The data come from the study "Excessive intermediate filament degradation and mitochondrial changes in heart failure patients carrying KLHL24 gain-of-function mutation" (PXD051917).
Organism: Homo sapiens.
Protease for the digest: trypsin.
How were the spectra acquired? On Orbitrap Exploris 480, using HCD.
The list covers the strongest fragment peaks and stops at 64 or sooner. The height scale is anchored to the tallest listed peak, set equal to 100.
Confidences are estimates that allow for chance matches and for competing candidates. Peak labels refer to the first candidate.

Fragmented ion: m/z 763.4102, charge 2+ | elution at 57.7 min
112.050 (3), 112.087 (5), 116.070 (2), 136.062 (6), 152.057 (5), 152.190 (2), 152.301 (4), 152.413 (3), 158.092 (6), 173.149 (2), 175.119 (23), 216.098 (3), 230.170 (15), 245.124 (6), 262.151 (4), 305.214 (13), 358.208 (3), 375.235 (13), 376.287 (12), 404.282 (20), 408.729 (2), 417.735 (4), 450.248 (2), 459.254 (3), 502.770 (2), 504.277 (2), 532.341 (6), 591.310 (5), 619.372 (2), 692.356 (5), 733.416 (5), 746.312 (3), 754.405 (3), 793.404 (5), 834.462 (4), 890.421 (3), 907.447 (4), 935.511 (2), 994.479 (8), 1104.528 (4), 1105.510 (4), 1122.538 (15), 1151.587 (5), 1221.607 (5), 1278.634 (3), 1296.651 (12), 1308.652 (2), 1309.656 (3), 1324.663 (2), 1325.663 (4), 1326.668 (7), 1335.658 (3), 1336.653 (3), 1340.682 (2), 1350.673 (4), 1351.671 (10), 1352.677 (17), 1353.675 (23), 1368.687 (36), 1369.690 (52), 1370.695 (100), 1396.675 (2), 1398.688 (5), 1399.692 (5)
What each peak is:
175.119 → y1 +R
262.151 → y2 +S
375.235 → y3 +L
504.277 → y4 +E
591.310 → y5 +S
692.356 → y6 +T
793.404 → y7 +T
907.447 → y8 +N
994.479 → y9 +S
1122.538 → y10 +Q
404.282 → b1 +(tmtpro)-V
532.341 → b2 +Q
619.372 → b3 +S
733.416 → b4 +N
834.462 → b5 +T
935.511 → b6 +T
1151.587 → b8 +SE
158.092 → y1-17
245.124 → y2-17
358.208 → y3-17
890.421 → y8-17
1104.528 → y10-18
1105.510 → y10-17
376.287 → a1
754.405 → prec-18^2
112.087 → immonium R-17
305.214 → whole tag
Top candidate: (tmtpro)-VQSNTTSELSR
Certainty: 99%
Other contenders: none
Modifications: a TMTpro tag on the N-terminus | Elemental formula: C56[13C]7H109N17[15N]2O24 | Calculated monoisotopic mass: 1524.8068 Da | Precursor mass error: -0.7 ppm | Bonds covered: 10 of 10 | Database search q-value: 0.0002 | Protein match: Isoform 3 of E3 ubiquitin-protein ligase TRIP12 (TRIP12, Q14669-3) | Taxon: Homo sapiens | Observed mass: 1524.806 Da